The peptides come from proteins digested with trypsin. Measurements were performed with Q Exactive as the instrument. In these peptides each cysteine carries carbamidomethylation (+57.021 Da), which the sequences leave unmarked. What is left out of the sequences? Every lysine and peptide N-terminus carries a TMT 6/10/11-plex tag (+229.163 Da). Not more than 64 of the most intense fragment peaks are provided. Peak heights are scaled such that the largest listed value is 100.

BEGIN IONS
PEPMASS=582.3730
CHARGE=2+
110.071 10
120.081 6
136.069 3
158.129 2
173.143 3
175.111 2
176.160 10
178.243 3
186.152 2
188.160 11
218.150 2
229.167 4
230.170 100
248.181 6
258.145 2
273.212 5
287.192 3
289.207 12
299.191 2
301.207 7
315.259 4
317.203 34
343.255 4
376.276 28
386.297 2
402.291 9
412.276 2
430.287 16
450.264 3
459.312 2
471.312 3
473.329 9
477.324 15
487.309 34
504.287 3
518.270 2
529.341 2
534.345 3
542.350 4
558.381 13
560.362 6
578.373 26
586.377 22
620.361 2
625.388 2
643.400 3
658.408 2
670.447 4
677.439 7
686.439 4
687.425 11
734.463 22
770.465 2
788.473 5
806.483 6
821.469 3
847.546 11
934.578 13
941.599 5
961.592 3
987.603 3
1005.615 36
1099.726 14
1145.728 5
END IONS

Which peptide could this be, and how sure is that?
SLGVTTK (near certain, 99%)

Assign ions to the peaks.
376.276 = y1 +K; 477.324 = y2 +T; 578.373 = y3 +T; 677.439 = y4 +V; 734.463 = y5 +G; 847.546 = y6 +L; 317.203 = b1 +S; 430.287 = b2 +L; 487.309 = b3 +G; 586.377 = b4 +V; 687.425 = b5 +T; 788.473 = b6 +T; 560.362 = y3-H2O; 412.276 = b2-H2O; 770.465 = b6-H2O; 289.207 = a1; 402.291 = a2; 459.312 = a3; 558.381 = a4; 258.145 = internal GVT; 230.170 = cleaved tag

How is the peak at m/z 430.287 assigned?
mz=430.287; ion=b2; description=the first 2 residues (SL), charge 1+